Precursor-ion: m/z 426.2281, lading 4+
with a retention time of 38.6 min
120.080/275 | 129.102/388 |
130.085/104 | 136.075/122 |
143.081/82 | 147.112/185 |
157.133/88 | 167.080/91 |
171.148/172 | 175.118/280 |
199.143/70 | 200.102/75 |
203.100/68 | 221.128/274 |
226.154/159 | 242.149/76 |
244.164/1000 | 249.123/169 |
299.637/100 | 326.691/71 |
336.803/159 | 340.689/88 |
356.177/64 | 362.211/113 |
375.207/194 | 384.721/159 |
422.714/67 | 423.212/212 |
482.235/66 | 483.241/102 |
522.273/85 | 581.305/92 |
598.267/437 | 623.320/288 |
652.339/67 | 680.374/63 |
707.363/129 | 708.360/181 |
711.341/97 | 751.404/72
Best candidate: SKHEVVAQTVTFMPK (prob. 99%)
Elemental formula: C76H124N20O22S
Monoisotopic mass: 1700.8920 Da
Mass error: -5.1 ppm
Share of listed intensity explained: 46%
Bond coverage: 9 of 14
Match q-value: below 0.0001
Protein match: Single-stranded DNA-binding protein (ssb, A0A0K2G806)
Residues: 94-108
Species: Nitrospira moscoviensis
Measured neutral mass: 1700.883 Da
Identified fragments: 147.112: y1 | 244.164: y2 | 375.207: y3 | 522.273: y4 | 623.320: y5 | 482.235: b4 | 581.305: b5 | 680.374: b6 | 340.689: b6^2+ | 751.404: b7 | 129.102: y1-H2O | 130.085: y1-NH3 | 226.154: y2-H2O | 120.080: imm. F

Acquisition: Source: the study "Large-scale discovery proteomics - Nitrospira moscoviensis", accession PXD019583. Sample origin: Nitrospira moscoviensis. Sample details: run type: fraction series; strain: M-1; genome: NZ_CP011801.1; material: cells; medium: NOB mineral salts medium with nitrite; setting: membrane bioreactor, steady state; extract: soluble protein fraction, high pH reversed-phase fractionated; fraction: high pH fraction 6. Enzyme: trypsin. The measurements were made on Q Exactive.